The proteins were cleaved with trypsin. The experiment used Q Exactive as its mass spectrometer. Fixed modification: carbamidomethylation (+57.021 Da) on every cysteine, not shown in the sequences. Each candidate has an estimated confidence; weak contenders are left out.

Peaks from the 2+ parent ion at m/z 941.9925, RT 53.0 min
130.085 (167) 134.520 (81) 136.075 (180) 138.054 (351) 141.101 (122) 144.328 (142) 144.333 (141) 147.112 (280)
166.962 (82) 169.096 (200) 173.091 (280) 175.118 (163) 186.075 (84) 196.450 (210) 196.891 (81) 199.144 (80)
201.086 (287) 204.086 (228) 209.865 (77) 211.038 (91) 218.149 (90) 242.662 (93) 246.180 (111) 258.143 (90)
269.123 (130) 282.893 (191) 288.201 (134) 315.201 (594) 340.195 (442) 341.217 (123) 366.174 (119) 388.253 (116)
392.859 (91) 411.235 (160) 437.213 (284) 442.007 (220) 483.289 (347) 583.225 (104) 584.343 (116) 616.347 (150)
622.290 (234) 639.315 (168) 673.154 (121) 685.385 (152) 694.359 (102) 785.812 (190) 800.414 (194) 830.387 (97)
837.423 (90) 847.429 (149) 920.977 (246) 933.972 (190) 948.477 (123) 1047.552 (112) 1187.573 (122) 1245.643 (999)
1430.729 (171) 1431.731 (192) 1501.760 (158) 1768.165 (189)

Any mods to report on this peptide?
None to report.

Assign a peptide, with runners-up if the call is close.
PAGRAGQPTVTSGSPMAAVK
Posterior probability: 99%

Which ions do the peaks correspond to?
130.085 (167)[y1-NH3] 134.520 (81)[none] 136.075 (180)[none] 138.054 (351)[none] 141.101 (122)[a2] 144.328 (142)[none] 144.333 (141)[none] 147.112 (280)[y1]
166.962 (82)[none] 169.096 (200)[b2] 173.091 (280)[none] 175.118 (163)[none] 186.075 (84)[none] 196.450 (210)[none] 196.891 (81)[none] 199.144 (80)[none]
201.086 (287)[none] 204.086 (228)[none] 209.865 (77)[none] 211.038 (91)[none] 218.149 (90)[none] 242.662 (93)[none] 246.180 (111)[y2] 258.143 (90)[none]
269.123 (130)[none] 282.893 (191)[none] 288.201 (134)[none] 315.201 (594)[none] 340.195 (442)[none] 341.217 (123)[none] 366.174 (119)[none] 388.253 (116)[y4]
392.859 (91)[none] 411.235 (160)[none] 437.213 (284)[none] 442.007 (220)[none] 483.289 (347)[none] 583.225 (104)[none] 584.343 (116)[none] 616.347 (150)[y6]
622.290 (234)[none] 639.315 (168)[none] 673.154 (121)[none] 685.385 (152)[none] 694.359 (102)[none] 785.812 (190)[none] 800.414 (194)[none] 830.387 (97)[none]
837.423 (90)[none] 847.429 (149)[y9] 920.977 (246)[none] 933.972 (190)[none] 948.477 (123)[y10] 1047.552 (112)[y11] 1187.573 (122)[none] 1245.643 (999)[y13]
1430.729 (171)[y15] 1431.731 (192)[y15 13C] 1501.760 (158)[y16] 1768.165 (189)[none]

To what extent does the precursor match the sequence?
The expected m/z is 941.9938, making the error -1.4 ppm.

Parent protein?
Dynein light intermediate chain (DYNC1LI2, A0A671TMC1), residues 371 to 390.

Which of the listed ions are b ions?
b2.

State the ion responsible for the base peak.
The ion y13 gives the peak at m/z 1245.643; it corresponds to the last 13 residues (PTVTSGSPMAAVK), charge 1+.